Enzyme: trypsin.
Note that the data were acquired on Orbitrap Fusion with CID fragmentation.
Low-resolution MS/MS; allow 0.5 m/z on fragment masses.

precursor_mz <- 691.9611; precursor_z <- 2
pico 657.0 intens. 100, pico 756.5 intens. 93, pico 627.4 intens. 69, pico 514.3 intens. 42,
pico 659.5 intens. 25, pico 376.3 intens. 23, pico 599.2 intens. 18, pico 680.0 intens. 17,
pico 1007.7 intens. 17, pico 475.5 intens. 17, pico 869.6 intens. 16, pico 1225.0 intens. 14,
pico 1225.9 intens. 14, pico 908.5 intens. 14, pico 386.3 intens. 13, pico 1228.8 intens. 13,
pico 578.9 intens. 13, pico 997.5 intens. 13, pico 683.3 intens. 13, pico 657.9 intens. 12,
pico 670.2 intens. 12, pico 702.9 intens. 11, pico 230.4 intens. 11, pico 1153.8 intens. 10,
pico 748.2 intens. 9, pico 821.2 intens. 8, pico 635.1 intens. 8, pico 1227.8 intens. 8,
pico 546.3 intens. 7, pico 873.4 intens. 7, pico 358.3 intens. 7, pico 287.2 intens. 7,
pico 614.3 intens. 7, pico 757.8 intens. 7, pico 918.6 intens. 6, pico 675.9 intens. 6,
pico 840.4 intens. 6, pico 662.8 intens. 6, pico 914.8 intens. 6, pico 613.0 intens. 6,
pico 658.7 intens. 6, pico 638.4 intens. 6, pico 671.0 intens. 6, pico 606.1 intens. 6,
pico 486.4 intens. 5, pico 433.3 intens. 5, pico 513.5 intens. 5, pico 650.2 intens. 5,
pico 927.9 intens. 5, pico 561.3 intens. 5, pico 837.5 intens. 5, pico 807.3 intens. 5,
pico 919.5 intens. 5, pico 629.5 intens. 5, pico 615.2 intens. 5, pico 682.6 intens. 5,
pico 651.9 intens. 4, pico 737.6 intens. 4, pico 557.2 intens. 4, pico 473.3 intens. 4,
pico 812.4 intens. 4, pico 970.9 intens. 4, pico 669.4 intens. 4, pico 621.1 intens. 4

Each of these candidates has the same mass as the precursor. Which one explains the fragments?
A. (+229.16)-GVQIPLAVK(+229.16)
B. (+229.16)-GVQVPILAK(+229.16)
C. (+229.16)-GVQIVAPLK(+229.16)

(A)

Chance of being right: 0.99
Peaks accounted for:
y1 376.3
y2 475.5
y3 546.3
y4 659.5
y5 756.5
y6 869.6
b1 287.2
b2 386.3
b3 514.3
b4 627.4
b6 837.5
b7 908.5
b8 1007.7
a3 486.4